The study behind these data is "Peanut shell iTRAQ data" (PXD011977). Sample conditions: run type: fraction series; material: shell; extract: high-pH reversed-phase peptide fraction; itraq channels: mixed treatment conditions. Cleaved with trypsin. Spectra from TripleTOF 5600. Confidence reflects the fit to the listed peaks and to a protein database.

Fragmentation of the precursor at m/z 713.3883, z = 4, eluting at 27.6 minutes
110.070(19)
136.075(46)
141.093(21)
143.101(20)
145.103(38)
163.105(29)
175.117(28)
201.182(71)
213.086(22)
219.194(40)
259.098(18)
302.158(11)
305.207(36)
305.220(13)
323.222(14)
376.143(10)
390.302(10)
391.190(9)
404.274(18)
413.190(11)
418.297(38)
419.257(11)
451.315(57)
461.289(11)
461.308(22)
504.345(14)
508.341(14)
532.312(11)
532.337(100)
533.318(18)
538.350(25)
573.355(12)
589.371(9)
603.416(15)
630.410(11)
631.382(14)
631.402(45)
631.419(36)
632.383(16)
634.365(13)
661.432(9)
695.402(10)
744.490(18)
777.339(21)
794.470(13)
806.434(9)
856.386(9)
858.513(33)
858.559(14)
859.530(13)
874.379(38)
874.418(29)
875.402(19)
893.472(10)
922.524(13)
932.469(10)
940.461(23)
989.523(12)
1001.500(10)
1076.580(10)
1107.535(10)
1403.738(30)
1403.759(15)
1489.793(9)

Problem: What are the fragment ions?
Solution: 175.117 [y1 +R], 391.190 [y3 +SE], 777.339 [y7], 874.379 [y8 +P], 1403.738 [y10 +PK[iTRAQ8plex]], 940.461 [y14++], 418.297 [b1 +[iTRAQ8plex]-I], 532.337 [b2 +N], 631.402 [b3 +V], 744.490 [b4 +I], 858.513 [b5 +N], 856.386 [y8-H2O], 390.302 [a1], 504.345 [a2], 603.416 [a3], 794.470 [int(YTPK[iTRAQ8plex])], 136.075 [immonium Y]

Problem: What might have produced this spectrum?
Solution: [iTRAQ8plex]-INVINLPDYTPK[iTRAQ8plex]PPSSDSER - very high

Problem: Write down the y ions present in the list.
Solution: y1, y3, y7, y8, y10 and y14.

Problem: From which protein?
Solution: Glycosyltransferase (Ahy_B07g088939, A0A444YFZ0), residues 68 to 87.